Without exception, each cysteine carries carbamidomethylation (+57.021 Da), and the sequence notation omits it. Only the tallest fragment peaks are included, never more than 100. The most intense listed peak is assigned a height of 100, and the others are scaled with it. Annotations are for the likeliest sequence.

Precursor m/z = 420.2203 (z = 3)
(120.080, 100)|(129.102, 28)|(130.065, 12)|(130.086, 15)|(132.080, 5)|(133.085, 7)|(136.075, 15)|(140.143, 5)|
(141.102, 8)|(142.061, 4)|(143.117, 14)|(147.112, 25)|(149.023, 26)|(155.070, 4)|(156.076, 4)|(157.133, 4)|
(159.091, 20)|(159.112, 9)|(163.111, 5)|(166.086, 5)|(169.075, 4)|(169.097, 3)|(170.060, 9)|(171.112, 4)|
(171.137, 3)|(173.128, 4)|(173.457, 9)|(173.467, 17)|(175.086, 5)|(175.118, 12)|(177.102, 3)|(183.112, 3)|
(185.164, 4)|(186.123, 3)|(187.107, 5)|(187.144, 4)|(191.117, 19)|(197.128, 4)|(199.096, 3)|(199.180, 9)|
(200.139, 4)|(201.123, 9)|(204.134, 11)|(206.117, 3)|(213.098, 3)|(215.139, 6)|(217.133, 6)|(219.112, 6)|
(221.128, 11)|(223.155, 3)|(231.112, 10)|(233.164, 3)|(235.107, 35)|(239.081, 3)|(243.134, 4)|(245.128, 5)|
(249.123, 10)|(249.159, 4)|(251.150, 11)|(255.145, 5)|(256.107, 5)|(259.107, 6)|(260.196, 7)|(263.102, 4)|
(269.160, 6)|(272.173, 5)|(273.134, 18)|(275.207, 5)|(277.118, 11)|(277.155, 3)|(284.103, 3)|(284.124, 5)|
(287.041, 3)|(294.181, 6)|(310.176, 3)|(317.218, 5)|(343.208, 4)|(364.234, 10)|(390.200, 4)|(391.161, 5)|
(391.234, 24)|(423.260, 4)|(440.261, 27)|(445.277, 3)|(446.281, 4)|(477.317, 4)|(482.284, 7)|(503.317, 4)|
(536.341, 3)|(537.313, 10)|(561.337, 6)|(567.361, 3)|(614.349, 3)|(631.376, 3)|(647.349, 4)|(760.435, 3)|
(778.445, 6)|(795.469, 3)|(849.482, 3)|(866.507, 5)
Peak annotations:
mz,ion
120.08,Imm-F
129.10,y1-H2O
130.09,y1-NH3
147.11,y1
235.11,a2
263.10,b2
275.21,y2
391.16,internal FQD
503.32,y4
614.35,y5-NH3
631.38,y5
760.44,y6-H2O
778.45,y6
849.48,y7
Best candidate: DFFAFQDIKK, very high, 99%
Mods: none | Calculated mass: 1257.6394 Da | Matched intensity: 28% | Bonds covered: 7 of 9 | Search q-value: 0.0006 | Precursor neutral mass: 1257.639 Da

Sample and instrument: The protein sample was treated with trypsin for digestion. Spectra were recorded on Orbitrap Fusion using HCD fragmentation.